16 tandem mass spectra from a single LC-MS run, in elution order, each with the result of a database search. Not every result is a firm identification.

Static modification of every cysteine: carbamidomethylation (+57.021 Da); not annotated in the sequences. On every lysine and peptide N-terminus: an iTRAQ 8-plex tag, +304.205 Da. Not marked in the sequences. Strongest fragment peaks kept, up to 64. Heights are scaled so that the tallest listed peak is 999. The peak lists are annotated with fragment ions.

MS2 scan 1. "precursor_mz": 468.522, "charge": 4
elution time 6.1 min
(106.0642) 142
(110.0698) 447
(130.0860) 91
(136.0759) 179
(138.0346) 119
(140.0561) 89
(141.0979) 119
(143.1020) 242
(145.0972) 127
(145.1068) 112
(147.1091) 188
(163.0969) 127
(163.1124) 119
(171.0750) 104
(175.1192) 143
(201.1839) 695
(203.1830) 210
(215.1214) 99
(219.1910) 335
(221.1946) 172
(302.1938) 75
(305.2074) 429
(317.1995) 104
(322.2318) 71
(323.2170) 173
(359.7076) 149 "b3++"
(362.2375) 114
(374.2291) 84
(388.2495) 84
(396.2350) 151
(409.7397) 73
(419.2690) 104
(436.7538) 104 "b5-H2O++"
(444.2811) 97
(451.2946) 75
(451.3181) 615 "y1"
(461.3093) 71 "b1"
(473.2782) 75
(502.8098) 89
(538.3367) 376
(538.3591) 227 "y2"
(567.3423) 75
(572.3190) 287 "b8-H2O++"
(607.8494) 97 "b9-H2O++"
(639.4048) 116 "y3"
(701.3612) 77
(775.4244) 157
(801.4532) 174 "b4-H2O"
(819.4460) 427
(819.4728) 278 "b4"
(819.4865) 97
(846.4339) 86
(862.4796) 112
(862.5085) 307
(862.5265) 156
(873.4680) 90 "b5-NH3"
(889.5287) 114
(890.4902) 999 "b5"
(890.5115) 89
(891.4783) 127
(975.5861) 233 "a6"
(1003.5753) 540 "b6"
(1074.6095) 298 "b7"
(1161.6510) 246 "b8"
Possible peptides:
  RQETAIASATSK, 98%
Chemical formula: C65[13C]14H139N23[15N]2O26
Intensity explained: 37%
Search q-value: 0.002
From protein: aspartate--tRNA ligase (Ahy_A06g030553, A0A445CWQ9)
Order taken from the database: Q2-E3

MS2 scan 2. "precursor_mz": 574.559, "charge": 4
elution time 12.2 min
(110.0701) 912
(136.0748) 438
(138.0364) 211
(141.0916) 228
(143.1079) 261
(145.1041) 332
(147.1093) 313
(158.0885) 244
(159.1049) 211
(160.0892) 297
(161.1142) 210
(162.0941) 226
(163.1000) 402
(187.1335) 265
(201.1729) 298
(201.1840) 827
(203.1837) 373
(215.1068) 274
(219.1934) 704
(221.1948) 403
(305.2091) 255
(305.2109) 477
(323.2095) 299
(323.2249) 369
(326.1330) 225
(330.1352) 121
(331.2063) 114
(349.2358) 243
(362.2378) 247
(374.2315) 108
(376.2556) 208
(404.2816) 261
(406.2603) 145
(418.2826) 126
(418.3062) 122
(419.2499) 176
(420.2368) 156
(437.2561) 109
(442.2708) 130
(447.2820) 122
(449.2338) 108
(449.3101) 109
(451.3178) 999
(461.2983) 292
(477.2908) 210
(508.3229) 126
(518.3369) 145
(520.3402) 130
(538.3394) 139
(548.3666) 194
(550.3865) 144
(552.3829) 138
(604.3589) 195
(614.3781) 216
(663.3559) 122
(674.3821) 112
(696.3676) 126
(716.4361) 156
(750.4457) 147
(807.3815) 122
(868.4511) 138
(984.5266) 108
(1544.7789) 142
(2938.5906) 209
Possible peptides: no peptide assigned

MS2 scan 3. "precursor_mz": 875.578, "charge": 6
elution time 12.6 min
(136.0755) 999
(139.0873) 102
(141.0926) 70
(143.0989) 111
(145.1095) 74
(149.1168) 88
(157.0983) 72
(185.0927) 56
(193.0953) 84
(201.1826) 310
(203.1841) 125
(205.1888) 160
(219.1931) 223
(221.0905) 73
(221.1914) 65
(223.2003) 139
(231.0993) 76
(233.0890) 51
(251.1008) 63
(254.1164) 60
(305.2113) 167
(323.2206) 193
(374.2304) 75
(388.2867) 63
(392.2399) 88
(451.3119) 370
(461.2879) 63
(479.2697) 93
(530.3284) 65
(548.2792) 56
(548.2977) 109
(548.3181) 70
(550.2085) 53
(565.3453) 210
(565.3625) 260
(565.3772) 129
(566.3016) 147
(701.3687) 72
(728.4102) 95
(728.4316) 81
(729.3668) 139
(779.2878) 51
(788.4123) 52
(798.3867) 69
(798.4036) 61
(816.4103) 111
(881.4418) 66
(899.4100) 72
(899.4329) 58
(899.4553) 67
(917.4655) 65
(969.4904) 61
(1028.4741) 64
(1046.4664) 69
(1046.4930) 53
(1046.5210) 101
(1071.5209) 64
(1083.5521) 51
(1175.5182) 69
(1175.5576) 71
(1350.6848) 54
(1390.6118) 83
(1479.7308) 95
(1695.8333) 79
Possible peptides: unassigned

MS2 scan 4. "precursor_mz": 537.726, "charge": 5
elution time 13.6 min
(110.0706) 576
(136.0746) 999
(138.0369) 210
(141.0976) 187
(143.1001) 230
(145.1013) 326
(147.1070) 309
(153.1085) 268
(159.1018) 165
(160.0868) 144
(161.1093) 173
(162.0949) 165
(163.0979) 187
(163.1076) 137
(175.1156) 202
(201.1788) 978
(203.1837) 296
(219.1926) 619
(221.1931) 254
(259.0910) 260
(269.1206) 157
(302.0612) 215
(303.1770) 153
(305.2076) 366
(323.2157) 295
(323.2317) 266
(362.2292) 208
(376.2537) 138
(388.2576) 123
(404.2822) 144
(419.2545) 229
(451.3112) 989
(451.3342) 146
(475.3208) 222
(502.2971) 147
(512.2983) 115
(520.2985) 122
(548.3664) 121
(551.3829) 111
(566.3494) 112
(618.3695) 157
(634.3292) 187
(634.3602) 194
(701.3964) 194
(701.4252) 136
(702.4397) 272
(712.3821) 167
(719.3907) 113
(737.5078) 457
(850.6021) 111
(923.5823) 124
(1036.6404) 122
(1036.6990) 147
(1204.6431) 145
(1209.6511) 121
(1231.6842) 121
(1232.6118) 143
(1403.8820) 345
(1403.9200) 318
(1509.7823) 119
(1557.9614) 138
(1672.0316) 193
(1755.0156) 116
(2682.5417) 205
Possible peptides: no confident match

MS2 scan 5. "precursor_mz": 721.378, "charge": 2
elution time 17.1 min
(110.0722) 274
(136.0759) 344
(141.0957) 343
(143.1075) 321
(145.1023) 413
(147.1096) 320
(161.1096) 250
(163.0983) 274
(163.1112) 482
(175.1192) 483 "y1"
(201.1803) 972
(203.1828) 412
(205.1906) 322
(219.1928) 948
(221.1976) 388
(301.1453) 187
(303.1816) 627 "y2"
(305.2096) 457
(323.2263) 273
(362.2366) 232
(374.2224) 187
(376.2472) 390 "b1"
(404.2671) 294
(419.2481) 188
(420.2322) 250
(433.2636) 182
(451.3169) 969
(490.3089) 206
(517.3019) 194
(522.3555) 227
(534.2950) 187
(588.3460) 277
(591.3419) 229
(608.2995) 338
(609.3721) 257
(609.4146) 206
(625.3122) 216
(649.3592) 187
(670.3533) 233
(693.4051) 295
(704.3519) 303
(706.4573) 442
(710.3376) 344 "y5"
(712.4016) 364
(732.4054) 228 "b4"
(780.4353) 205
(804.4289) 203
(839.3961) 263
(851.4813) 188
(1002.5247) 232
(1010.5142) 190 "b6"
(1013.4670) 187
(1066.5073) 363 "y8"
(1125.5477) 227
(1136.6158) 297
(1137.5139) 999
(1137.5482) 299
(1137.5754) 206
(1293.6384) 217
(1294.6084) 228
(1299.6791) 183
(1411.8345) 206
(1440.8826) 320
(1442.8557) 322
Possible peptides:
  ANIEFMEQR, 50%

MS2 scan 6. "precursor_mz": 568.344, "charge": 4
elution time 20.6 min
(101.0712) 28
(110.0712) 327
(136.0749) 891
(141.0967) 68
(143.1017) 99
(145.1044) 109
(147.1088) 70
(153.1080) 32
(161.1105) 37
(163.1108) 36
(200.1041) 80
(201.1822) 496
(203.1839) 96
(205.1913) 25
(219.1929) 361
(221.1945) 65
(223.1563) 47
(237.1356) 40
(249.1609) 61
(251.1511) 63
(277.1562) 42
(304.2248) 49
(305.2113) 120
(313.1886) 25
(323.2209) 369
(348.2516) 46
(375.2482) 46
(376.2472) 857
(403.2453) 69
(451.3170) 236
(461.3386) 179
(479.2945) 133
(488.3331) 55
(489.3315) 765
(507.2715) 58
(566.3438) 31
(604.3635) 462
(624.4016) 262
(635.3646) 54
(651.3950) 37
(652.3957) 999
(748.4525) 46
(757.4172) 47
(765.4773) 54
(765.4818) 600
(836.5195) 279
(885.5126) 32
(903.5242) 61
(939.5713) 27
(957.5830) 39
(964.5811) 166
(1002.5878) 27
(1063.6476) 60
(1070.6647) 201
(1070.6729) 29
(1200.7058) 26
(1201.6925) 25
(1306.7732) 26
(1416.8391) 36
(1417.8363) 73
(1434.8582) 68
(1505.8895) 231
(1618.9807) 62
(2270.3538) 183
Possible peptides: no reliable match

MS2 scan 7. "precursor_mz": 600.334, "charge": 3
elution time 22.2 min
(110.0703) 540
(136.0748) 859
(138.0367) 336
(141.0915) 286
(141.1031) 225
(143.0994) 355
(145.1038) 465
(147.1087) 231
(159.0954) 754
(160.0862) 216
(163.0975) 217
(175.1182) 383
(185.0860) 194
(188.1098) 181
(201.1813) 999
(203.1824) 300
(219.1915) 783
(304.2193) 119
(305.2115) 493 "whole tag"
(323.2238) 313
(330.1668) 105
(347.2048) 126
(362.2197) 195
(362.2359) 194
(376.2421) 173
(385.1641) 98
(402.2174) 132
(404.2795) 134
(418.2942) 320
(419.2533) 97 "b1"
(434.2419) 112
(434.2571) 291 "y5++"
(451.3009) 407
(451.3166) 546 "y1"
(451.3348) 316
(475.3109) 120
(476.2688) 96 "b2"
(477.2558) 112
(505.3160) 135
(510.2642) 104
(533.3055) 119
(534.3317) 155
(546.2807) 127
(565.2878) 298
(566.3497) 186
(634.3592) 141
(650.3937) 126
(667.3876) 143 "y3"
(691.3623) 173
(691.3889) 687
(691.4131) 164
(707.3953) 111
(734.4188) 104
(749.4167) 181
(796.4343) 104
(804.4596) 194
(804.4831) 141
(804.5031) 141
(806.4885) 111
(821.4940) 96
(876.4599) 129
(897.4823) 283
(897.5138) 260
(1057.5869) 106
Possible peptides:
  NGPNTGSSIESK, 25%

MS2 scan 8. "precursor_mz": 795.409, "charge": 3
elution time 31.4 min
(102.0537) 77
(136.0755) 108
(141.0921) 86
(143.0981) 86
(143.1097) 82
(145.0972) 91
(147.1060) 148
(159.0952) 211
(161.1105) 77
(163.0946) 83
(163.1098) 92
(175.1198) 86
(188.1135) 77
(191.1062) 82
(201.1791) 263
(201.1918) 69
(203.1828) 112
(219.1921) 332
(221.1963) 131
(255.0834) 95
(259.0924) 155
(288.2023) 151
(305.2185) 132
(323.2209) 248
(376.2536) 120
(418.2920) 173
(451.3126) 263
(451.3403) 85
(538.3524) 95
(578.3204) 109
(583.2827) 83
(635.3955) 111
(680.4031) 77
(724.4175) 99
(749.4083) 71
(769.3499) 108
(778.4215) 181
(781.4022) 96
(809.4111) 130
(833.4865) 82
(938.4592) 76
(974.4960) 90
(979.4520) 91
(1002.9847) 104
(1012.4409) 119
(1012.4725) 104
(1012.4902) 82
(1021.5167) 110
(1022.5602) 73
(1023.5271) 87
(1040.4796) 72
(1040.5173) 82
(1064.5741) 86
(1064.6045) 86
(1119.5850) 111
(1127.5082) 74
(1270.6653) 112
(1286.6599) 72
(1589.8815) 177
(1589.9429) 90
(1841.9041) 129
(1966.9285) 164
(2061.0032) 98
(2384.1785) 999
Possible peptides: unknown

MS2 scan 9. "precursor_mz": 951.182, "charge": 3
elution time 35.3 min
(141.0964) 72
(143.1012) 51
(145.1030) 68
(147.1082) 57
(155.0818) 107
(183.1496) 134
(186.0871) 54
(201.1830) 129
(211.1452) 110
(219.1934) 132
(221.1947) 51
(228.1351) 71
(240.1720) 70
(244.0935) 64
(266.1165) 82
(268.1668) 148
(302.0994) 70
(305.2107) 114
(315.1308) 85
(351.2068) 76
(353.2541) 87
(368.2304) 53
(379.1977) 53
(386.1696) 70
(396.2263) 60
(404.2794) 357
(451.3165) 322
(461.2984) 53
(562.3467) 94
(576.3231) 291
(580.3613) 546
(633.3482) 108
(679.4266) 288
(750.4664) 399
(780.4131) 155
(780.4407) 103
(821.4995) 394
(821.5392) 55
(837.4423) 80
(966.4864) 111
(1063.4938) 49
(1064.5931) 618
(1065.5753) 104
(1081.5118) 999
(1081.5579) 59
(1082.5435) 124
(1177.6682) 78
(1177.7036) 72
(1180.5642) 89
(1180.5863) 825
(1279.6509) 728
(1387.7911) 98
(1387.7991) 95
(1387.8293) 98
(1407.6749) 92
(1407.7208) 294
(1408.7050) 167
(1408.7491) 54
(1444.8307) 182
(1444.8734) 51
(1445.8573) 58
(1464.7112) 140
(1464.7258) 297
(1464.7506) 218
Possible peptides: none found

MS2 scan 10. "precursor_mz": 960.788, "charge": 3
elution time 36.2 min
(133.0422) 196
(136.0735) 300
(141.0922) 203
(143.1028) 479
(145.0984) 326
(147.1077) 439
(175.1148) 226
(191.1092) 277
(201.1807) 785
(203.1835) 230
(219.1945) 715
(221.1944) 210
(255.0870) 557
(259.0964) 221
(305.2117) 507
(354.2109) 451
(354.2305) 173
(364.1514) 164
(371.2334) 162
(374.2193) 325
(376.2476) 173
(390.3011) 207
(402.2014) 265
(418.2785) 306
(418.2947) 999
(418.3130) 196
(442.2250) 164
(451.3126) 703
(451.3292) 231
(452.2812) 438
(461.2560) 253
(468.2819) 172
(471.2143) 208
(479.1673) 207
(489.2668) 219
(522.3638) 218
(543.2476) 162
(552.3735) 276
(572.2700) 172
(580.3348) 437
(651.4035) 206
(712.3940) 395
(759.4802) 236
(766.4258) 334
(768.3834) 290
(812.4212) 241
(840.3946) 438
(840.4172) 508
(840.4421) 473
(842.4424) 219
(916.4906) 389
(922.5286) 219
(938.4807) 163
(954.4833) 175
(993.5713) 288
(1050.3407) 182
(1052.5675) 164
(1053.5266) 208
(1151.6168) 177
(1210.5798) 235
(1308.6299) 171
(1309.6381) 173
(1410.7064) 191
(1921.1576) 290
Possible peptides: unidentified

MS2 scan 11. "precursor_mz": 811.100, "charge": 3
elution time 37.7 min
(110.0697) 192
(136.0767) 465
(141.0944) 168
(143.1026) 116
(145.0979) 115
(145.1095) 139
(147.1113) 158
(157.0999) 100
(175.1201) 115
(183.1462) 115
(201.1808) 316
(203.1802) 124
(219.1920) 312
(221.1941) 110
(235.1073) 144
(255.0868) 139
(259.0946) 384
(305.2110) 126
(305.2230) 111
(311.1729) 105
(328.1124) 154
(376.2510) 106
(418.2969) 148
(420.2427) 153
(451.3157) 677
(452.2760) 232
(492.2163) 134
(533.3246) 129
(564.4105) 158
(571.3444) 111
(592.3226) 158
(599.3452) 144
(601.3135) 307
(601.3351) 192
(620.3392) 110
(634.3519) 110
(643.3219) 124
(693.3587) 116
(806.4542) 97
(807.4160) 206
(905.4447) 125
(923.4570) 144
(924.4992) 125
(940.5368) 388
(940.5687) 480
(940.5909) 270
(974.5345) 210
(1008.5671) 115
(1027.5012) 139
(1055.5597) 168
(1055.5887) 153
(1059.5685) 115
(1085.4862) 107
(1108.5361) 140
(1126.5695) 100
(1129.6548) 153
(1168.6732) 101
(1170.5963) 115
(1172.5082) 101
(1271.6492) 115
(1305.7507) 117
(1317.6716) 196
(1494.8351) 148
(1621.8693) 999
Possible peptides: no confident match

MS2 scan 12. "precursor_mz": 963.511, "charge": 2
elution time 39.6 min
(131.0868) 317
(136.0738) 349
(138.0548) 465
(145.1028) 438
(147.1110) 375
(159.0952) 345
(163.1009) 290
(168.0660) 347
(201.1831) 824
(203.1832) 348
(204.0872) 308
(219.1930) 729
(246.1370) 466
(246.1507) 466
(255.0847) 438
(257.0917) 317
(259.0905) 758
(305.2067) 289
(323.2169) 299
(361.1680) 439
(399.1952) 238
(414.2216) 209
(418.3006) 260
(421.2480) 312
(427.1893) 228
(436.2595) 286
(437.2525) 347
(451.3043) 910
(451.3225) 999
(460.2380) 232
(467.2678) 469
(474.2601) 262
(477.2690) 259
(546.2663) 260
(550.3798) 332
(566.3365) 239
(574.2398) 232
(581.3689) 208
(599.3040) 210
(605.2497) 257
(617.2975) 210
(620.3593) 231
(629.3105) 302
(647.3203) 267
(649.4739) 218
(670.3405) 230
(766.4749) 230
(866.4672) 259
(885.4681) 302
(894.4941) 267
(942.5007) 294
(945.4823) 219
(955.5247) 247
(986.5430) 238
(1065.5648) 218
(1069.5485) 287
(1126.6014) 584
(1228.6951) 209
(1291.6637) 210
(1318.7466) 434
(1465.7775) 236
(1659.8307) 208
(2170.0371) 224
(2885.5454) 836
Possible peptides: no confident match

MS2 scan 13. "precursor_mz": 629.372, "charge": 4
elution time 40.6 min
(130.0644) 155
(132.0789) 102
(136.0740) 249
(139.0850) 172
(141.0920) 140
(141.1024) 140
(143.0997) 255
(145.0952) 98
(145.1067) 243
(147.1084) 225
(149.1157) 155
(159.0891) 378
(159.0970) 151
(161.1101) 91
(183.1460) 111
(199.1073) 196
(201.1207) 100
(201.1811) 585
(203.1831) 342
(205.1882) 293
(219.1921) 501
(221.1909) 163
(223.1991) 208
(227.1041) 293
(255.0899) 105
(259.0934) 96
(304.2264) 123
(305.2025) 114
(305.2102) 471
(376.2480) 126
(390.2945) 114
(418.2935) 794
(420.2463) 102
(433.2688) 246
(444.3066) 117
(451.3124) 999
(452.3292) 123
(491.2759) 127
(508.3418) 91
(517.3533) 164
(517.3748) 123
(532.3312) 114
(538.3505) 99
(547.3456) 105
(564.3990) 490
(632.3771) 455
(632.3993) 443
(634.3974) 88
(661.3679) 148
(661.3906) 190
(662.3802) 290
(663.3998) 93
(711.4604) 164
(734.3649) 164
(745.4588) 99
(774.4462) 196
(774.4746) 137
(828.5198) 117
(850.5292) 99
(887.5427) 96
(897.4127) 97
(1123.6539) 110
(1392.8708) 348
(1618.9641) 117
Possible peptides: unknown

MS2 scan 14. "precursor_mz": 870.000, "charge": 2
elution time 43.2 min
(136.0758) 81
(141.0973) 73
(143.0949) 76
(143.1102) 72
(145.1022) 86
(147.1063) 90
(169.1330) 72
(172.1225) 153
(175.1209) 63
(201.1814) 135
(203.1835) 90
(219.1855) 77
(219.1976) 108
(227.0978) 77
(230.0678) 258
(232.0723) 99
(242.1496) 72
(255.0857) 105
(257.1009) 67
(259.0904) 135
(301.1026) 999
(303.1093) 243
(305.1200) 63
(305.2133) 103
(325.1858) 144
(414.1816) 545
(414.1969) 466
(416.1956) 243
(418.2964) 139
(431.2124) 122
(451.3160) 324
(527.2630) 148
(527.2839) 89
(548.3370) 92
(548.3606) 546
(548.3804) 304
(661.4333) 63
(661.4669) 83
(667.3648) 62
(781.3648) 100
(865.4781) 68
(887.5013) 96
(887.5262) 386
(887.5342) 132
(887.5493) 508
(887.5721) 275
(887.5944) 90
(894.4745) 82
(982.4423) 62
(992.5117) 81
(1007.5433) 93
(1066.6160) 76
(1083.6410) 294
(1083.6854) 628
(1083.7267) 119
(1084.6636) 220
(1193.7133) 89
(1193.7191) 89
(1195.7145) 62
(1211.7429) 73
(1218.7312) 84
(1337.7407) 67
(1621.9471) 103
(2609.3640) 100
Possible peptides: no reliable match

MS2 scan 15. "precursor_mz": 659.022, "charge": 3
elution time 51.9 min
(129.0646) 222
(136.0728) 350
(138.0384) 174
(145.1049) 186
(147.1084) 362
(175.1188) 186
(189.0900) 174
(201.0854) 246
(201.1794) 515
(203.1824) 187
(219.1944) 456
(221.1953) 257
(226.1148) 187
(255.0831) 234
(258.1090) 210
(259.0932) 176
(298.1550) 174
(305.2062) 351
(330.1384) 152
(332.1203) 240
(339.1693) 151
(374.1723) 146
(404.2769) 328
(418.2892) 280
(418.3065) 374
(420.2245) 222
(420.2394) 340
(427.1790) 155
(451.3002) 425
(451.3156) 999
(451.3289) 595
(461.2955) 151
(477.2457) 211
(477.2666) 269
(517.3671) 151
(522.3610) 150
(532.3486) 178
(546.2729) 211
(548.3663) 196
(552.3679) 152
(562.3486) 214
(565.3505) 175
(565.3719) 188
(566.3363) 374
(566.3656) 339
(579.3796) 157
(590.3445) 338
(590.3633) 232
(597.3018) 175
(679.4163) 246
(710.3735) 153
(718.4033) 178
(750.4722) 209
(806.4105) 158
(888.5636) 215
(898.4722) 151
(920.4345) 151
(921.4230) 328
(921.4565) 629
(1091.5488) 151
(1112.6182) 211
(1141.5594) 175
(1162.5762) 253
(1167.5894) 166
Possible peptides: none found

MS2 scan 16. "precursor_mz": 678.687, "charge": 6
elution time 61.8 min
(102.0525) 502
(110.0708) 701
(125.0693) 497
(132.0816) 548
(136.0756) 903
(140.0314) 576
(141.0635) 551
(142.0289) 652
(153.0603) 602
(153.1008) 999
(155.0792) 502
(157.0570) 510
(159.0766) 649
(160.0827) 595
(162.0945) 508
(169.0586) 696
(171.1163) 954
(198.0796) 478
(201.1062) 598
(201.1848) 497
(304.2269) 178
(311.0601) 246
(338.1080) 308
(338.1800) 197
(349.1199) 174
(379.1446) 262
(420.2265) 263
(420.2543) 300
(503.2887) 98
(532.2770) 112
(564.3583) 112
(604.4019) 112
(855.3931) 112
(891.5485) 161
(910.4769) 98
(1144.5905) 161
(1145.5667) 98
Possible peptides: no confident match

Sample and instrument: The sample originates from Arachis hypogaea. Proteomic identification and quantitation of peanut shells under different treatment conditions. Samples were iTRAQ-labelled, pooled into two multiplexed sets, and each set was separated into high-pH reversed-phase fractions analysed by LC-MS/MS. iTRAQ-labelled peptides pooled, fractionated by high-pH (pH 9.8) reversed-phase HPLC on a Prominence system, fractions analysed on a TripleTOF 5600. Sample conditions: run type: fraction series; material: shell; extract: high-pH reversed-phase peptide fraction; itraq channels: mixed treatment conditions. Proteolysis was carried out with trypsin. MS/MS acquired on TripleTOF 5600.